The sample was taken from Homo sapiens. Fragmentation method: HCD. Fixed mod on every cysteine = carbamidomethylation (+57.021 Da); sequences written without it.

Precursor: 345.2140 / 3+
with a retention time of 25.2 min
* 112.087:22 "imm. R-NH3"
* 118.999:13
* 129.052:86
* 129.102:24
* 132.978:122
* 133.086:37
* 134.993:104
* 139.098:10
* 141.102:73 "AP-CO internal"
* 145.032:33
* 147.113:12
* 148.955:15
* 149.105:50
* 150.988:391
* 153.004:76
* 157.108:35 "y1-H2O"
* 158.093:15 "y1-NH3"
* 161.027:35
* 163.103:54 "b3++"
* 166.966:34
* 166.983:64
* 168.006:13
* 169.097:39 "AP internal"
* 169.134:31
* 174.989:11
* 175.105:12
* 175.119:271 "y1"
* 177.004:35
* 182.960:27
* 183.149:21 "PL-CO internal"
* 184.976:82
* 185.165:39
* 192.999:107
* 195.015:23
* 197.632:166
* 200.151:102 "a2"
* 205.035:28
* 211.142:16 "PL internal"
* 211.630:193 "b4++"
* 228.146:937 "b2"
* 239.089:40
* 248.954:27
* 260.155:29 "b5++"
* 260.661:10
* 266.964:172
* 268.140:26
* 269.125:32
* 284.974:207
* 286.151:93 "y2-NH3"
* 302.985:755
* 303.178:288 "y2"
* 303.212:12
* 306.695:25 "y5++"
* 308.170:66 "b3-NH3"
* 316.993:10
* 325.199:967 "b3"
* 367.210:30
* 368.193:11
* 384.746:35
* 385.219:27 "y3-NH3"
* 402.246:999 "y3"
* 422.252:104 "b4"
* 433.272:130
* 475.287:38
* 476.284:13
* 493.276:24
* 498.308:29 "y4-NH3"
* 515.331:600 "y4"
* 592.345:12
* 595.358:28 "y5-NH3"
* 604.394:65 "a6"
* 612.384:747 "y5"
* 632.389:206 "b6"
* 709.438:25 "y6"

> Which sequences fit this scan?
RAPPPLVQR
Match probability: 99%

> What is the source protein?
Protein FAM117B (FAM117B, Q6P1L5), residues 377 to 385.